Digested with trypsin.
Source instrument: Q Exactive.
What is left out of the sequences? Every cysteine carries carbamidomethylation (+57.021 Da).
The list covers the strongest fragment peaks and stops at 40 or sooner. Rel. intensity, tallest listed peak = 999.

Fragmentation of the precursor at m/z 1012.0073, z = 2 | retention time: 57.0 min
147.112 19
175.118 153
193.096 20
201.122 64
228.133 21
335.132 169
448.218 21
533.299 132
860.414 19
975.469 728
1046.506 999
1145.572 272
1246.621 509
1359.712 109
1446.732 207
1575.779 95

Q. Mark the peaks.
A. 175.12: y1 +R, 533.30: y5, 975.47: y9, 1046.51: y10 +A, 1359.71: y13 +LTV, 1446.73: y14 +S, 1575.78: y15 +E, 335.13: b3 +GYN, 448.22: b4 +I, 1145.57: b11, 1246.62: b12 +T, 860.41: b8-H2O, 193.10: a2, 201.12: int. SL, 228.13: int. NI

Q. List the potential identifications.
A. GYNIESLTVAPTEDASLSR (almost certain, 99%)

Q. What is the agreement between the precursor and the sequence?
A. The error is +4.7 ppm, given a calculated m/z of 1012.0026.

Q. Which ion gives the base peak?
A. mz=1046.506; ion=y10; description=the last 10 residues (APTEDASLSR), charge 1+

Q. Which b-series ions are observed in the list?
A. b3, b4, b11 and b12.